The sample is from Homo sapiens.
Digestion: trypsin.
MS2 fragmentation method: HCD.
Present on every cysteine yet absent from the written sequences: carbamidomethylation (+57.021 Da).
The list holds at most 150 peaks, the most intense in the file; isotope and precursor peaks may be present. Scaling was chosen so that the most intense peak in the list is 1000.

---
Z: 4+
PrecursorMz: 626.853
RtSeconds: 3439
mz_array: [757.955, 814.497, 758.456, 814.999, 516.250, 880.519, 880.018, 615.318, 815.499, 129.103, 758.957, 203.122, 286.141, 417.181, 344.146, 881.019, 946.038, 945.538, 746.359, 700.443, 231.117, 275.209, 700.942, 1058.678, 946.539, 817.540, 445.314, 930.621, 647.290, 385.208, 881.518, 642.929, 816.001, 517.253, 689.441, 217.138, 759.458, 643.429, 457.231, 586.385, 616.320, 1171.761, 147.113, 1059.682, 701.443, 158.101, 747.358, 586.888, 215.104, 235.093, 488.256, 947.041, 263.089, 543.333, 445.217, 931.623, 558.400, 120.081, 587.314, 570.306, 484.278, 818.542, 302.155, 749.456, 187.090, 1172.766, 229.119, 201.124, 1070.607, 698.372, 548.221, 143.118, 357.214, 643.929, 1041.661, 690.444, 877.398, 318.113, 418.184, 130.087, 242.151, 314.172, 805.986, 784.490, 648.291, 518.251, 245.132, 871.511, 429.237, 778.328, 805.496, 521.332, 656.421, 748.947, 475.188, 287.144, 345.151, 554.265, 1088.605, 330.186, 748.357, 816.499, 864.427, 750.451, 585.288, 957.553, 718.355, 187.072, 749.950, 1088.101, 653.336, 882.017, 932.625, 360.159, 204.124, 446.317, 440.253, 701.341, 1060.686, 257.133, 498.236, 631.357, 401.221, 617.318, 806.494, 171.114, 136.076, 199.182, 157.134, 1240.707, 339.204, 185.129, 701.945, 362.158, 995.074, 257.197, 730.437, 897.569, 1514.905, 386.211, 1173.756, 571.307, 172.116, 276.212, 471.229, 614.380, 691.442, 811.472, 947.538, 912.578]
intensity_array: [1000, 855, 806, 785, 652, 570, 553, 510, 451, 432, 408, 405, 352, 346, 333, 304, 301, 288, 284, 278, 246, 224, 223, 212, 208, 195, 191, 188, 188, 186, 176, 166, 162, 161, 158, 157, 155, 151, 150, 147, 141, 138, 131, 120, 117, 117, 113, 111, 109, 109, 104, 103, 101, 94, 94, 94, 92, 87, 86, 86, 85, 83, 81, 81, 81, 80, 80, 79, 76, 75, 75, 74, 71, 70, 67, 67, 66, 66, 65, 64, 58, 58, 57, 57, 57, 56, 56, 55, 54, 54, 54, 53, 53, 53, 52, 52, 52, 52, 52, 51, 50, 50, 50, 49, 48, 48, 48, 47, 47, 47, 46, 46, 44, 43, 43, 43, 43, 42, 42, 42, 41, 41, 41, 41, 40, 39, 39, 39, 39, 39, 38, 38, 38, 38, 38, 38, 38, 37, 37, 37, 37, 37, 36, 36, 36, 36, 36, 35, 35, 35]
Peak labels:
y1: 147.113
y2: 275.209
y4: 445.314
y5: 558.400
y6: 689.441
y7: 817.540
y8: 930.621
y9: 1058.678
y10: 1171.761
y10(2+): 586.385
y11(2+): 642.929
y12(2+): 700.443
y13: 1514.905
y13(2+): 757.955
y14(2+): 814.497
y14(3+): 543.333
y15(2+): 880.018
y16(2+): 945.538
y17(2+): 995.074
y19(2+): 1088.101
b2: 231.117
b3: 330.186
b4: 445.217
b5: 516.250
b6: 615.318
b7: 746.359
b8: 877.398
y1-H2O: 129.103
y1-NH3: 130.087
y2-H2O: 257.197
y9-NH3: 1041.661
y9-NH3(2+): 521.332
y13-H2O(2+): 748.947
y14-H2O(2+): 805.496
y14-NH3(2+): 805.986
y15-NH3(2+): 871.511
b5-H2O: 498.236
a2: 203.122
a5: 488.256
internal-AV-CO: 143.118
internal-AV: 171.114
internal-DA: 187.072
internal-LD-CO: 201.124
internal-VD: 215.104
internal-ML-CO: 217.138
internal-LD: 229.119
internal-MM-CO: 235.093
internal-LQ: 242.151
internal-ML: 245.132
internal-MM: 263.089
internal-VDA: 286.141
internal-AVM: 302.155
internal-VVD: 314.172
internal-LDD: 344.146
internal-MLD: 360.159
internal-VMM: 362.158
internal-VVDA: 385.208
internal-DAVM: 417.181
internal-LDDL: 457.231
internal-MLDD: 475.188
a2 M+1: 204.124
y2 M+1: 276.212
internal-VDA M+1: 287.144
internal-LDD M+1: 345.151
internal-VVDA M+1: 386.211
internal-DAVM M+1: 418.184
y4 M+1: 446.317
b5 M+1: 517.253
y10(2+) M+1: 586.888
b6 M+1: 616.320
b6 M+2: 617.318
y11(2+) M+1: 643.429
y11(2+) M+2: 643.929
y6 M+1: 690.444
y6 M+2: 691.442
y12(2+) M+1: 700.942
y12(2+) M+2: 701.443
y12(2+) M+3: 701.945
b7 M+1: 747.358
b7 M+2: 748.357
y13(2+) M+1: 758.456
y13(2+) M+2: 758.957
y13(2+) M+3: 759.458
y14-NH3(2+) M+1: 806.494
y14(2+) M+1: 814.999
y14(2+) M+2: 815.499
y14(2+) M+3: 816.001
y7 M+1: 818.542
y15(2+) M+1: 880.519
y15(2+) M+2: 881.019
y15(2+) M+3: 881.518
y8 M+1: 931.623
y8 M+2: 932.625
y16(2+) M+1: 946.038
y16(2+) M+2: 946.539
y16(2+) M+3: 947.041
y9 M+1: 1059.682
y9 M+2: 1060.686
y19(2+) M+1: 1088.605
y10 M+1: 1172.766
Likeliest peptide: MVVDAVMMLDDLLQLKMIGIKK 0.99
Elemental formula: C111H198N26O30S4; Calculated monoisotopic mass: 2503.3650 Da; Bond coverage: 19 of 21; Protein: T-complex protein 1 subunit eta (CCT7, Q99832); Residues: 178-199; Neutral mass: 2503.383 Da